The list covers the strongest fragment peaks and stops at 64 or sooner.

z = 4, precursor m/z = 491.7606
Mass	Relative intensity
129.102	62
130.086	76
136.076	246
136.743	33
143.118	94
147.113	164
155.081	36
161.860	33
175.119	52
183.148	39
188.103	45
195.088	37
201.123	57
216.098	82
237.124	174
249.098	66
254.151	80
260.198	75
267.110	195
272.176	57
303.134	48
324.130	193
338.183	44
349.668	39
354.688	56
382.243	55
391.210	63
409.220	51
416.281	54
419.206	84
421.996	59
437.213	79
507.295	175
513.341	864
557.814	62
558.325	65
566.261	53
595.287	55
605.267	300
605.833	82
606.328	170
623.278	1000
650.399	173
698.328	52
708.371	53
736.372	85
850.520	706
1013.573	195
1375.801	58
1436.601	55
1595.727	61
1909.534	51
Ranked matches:
1) EHGIEGINTYSLHPGVIK	99%
PTMs: none | Chemical formula: C88H138N24O27 | Calculated mass: 1963.0163 Da | Precursor error: -1.5 ppm | Backbone bonds with an ion: 15 of 17 | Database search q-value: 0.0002 | Protein's organism: Trichoplusia ni
Annotated peaks: 129.102 y1-H2O, 130.086 y1-NH3, 136.076 immonium Y, 147.113 y1, 155.081 PG internal, 188.103 NT-CO internal, 195.088 HG internal, 201.123 SL internal, 216.098 NT internal, 249.098 b2-H2O, 254.151 PGV internal, 260.198 y2, 267.110 b2, 303.134 b6-H2O^2+, 324.130 b3, 338.183 SLH internal, 382.243 y7^2+, 391.210 HPGV internal, 409.220 a4, 416.281 y4, 419.206 b4-H2O, 437.213 b4, 507.295 y9^2+, 513.341 y5, 557.814 y10^2+, 566.261 b5, 595.287 a6, 605.267 b6-H2O, 605.833 y11-H2O^2+, 606.328 y11-NH3^2+, 623.278 b6, 650.399 y6, 708.371 a7, 736.372 b7, 850.520 y8, 1013.573 y9

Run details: Species listed for the study: Spodoptera frugiperda and Trichoplusia ni. The protease used was trypsin. Note that fragments of known charge are reported as if singly charged.